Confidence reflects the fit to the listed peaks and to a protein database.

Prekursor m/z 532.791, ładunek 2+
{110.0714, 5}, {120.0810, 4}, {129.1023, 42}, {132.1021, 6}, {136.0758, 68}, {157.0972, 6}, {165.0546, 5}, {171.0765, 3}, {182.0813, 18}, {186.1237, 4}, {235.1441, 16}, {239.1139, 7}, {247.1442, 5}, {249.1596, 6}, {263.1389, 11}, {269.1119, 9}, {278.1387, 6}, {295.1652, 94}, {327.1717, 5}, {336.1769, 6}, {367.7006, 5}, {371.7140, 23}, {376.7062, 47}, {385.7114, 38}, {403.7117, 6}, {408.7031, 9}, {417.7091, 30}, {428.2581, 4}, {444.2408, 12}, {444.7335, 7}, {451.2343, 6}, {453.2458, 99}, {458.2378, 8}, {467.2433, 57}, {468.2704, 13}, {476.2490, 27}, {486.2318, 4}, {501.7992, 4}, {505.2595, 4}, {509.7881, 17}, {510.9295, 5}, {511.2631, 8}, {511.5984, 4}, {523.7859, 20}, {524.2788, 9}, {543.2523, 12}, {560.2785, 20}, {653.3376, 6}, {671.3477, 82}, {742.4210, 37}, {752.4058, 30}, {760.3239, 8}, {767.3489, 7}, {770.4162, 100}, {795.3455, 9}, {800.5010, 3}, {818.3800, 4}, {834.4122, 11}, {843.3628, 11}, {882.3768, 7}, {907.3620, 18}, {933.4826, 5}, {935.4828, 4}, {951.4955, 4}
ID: EREAGKVYL, 0.99
Mods: none
Chemical formula: C47H77N13O15
Explained intensity: 58%
Source protein: Core-binding factor subunit beta (CBFB, Q13951)
Position in protein: 89-97
Species: Homo sapiens
Precursor neutral mass: 1063.567 Da
Residues whose order the peaks leave open: R2-A4
Fragment matches: 132.1021: y(1); 136.0758: Y immonium; 186.1237: int(GK); 235.1441: int(VY-CO); 263.1389: int(VY); 295.1652: y(2); 327.1717: b(6)-H2O²⁺; 336.1769: b(6)²⁺; 376.7062: b(7)-H2O²⁺; 385.7114: b(7)²⁺; 458.2378: b(8)-H2O²⁺; 467.2433: b(8)²⁺; 468.2704: y(8)²⁺; 486.2318: b(4); 523.7859: prec-H2O²⁺; 524.2788: prec-NH3²⁺; 543.2523: b(5); 653.3376: b(6)-H2O; 671.3477: b(6); 742.4210: a(7); 752.4058: b(7)-H2O; 770.4162: b(7); 933.4826: b(8)
Likely interfering peptide: GVM(+15.99)DRGYSY/2 at m/z 532.23, with 157.0972: b(2); 182.0813: y(1); 269.1119: y(2); 760.3239: y(6); 795.3455: b(7); 882.3768: b(8); 907.3620: y(7)

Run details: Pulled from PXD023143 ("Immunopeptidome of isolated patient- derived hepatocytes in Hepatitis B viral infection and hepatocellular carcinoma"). The sample is from Homo sapiens. Experimental condition: extract: HLA-I bound peptides (immunoprecipitation). Undigested sample; no protease applied. Spectra from Orbitrap Fusion Lumos, fragmentation method HCD.